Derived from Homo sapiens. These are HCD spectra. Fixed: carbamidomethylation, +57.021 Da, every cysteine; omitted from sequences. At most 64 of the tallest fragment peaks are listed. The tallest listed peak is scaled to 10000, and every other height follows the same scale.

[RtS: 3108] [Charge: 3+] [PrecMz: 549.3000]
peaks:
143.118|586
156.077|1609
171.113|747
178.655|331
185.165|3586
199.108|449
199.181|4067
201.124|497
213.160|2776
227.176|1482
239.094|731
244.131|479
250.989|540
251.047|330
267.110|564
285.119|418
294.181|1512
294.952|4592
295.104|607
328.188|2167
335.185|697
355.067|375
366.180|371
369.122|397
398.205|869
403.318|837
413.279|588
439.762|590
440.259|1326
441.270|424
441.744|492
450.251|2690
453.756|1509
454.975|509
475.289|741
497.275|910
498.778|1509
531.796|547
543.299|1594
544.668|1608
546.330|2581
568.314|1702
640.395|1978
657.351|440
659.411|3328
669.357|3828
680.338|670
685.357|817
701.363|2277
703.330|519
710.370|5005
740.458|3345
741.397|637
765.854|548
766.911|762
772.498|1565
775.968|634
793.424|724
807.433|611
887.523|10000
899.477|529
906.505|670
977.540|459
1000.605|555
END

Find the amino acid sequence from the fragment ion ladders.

The neutral mass is 1644.878 Da for the 3+ precursor at m/z 549.3000.

Starting from water plus a proton (19.018), the y series reads from the C-terminus:
y1 156.077: +137.059 = H
y2 285.119: +129.042 = E
y3 398.205: +113.086 = L/I
y4 497.275: +99.070 = V
y5 568.314: +71.039 = A
y6 669.357: +101.043 = T
The gap from the last y ion to the whole peptide (MH+) is 976.53, which corresponds to a gap of unknown composition

b ladder from the N-terminus, baseline proton = 1.007:
b2 227.176: +226.169 = a mass that would fit L/I + L/I
b 807.433: +580.257 = a gap of unknown composition
b 906.505: +99.072 = V
b 977.540: +71.035 = A

From these steps alone: (226.169 Da)(580.257 Da)VATAVLEH. I and L are not distinguished.

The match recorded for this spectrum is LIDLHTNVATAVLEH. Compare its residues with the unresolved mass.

- LI: calculated 226.168, observed 226.169
- DLHTN: calculated 580.261, observed 580.257
Peptide mass: 1644.884 Da (calculated).

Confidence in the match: firm
Ions assigned: 156.077 [y1], 285.119 [y2], 398.205 [y3], 497.275 [y4], 568.314 [y5], 669.357 [y6], 335.185 [y6(2+)], 710.370 [y13(2+)], 766.911 [y14(2+)], 227.176 [b2], 807.433 [b7], 906.505 [b8], 453.756 [b8(2+)], 977.540 [b9], 267.110 [y2-H2O], 701.363 [y13-H2O(2+)], 199.181 [a2], 543.299 [precursor-H2O(3+)], 244.131 [internal ATA], 366.180 [internal DLH]